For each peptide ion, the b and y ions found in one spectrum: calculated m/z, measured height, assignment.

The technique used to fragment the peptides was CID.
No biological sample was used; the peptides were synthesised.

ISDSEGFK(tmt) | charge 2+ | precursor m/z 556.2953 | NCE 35
201.123 4 b2
316.150 8 b3
355.208 2 y4²⁺
376.276 79 y1
398.724 3 y5²⁺
403.182 7 b4
456.237 8 y6²⁺
499.753 7 y7²⁺
523.344 38 y2
532.225 32 b5
580.366 100 y3
589.246 9 b6
709.408 20 y4
736.315 28 b7
796.440 16 y5
911.467 13 y6
998.499 3 y7

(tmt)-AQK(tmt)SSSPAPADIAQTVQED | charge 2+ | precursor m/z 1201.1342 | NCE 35
391.146 1 y3
429.266 2 b2
490.214 1 y4
591.262 1 y5
656.885 5 b9²⁺
692.403 7 b10²⁺
719.321 3 y6
749.917 100 b11²⁺
786.524 14 b3
790.358 5 y7
806.459 38 b12²⁺
841.978 49 b13²⁺
873.556 12 b4
903.442 7 y8
906.007 93 b14²⁺
956.531 55 b15²⁺
960.588 21 b5
987.005 3 y17²⁺
1006.065 36 b16²⁺
1018.469 6 y9
1047.620 53 b6
1051.034 6 y18²⁺
1070.094 77 b17²⁺
1134.615 91 b18²⁺
1144.673 7 b7
1186.559 11 y11
1215.710 54 b8
1257.596 1 y12
1312.763 1 b9
1354.649 19 y13
1383.800 16 b10
1441.681 4 y14
1498.827 55 b11
1528.713 4 y15
1611.911 30 b12
1615.745 2 y16
1682.948 20 b13
1811.006 12 b14
1912.054 1 b15
1973.002 1 y17

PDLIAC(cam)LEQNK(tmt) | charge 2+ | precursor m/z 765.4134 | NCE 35
326.171 25 b3
376.276 41 y1
430.756 6 y5²⁺
439.255 19 b4
490.319 34 y2
510.292 19 b5
510.771 6 y6²⁺
546.289 6 y7²⁺
602.831 53 y8²⁺
618.377 47 y3
659.374 6 y9²⁺
670.323 19 b6
716.887 3 y10²⁺
747.420 100 y4
783.407 12 b7
860.504 31 y5
912.450 19 b8
1020.535 72 y6
1040.508 19 b9
1091.572 94 y7
1154.551 19 b10
1204.656 9 y8

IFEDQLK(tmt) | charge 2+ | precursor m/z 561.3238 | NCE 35
261.160 15 b2
376.276 100 y1
390.202 8 b3
431.248 11 y5²⁺
489.360 49 y2
504.782 15 y6²⁺
505.229 23 b4
617.418 23 y3
633.288 21 b5
732.445 27 y4
746.372 40 b6
861.488 33 y5
1008.556 1 y6

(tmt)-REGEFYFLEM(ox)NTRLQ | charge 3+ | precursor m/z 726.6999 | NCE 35
351.193 10 b4²⁺
416.262 10 y3
506.258 30 b6²⁺
517.309 10 y4
579.793 100 b7²⁺
631.352 20 y5
636.335 90 b8²⁺
700.856 70 b9²⁺
701.378 40 b4
774.374 20 b10²⁺
778.388 20 y6
831.395 20 b11²⁺
881.919 10 b12²⁺
907.430 30 y7
959.970 20 b13²⁺
1011.510 30 b6
1016.512 20 b14²⁺
1020.514 20 y8
1158.578 10 b7

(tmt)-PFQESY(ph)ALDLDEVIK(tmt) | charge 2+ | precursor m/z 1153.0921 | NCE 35
376.276 44 y1
474.291 8 b2
489.360 23 y2
587.350 3 y8²⁺
588.428 14 y3
602.350 14 b3
622.869 3 y9²⁺
717.471 35 y4
731.393 16 b4
744.383 2 y10²⁺
818.425 10 b5
832.498 17 y5
916.450 7 y13²⁺
945.582 50 y6
989.984 11 y14²⁺
1060.609 28 y7
1061.454 24 b6
1132.491 100 b7
1173.693 9 y8
1244.730 13 y9
1245.575 14 b8
1360.602 36 b9
1473.686 11 b10
1487.760 3 y10
1574.792 14 y11
1588.713 24 b11
1717.756 8 b12
1816.824 7 b13
1831.893 4 y13
1929.908 17 b14

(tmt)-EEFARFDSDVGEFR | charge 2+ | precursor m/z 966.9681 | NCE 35
322.187 23 y2
359.213 3 b1
488.255 6 b2
508.251 2 y4
562.782 2 b7²⁺
607.320 100 y5
635.324 2 b3
663.812 10 b9²⁺
706.361 4 b4
722.347 2 y6
723.344 8 y12²⁺
741.857 6 b11²⁺
809.379 51 y7
862.462 5 b5
879.912 13 b13²⁺
924.406 5 y8
1009.530 2 b6
1071.474 3 y9
1124.557 44 b7
1211.589 3 b8
1326.616 44 b9
1425.685 1 b10
1611.749 7 b12

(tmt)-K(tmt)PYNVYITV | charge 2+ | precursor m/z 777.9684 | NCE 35
481.297 8 b4²⁺
530.831 27 b5²⁺
587.428 8 b1
612.363 100 b6²⁺
668.905 97 b7²⁺
719.429 48 b8²⁺
961.587 2 b4
968.509 2 y8
1060.656 4 b5
1223.719 4 b6
1336.803 2 b7

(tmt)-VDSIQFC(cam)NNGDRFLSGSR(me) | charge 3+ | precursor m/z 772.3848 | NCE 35
329.239 10 b1
333.188 2 y3
418.741 52 y7²⁺
420.220 12 y4
444.266 43 b2
476.254 2 y8²⁺
504.765 12 y9²⁺
531.298 15 b3
533.304 9 y5
561.786 5 y10²⁺
618.808 4 y11²⁺
644.382 24 b4
680.373 15 y6
698.823 4 y12²⁺
818.391 12 b12²⁺
836.474 21 y7
891.925 8 b13²⁺
892.928 11 y15²⁺
919.509 15 b6
936.445 100 y16²⁺
948.467 13 b14²⁺
991.983 7 b15²⁺
993.958 35 y17²⁺
1008.522 2 y9
1020.494 11 b16²⁺
1064.010 32 b17²⁺
1079.539 37 b7
1122.565 1 y10
1193.582 3 b8
1307.625 2 b9
1364.647 2 b10
1479.674 16 b11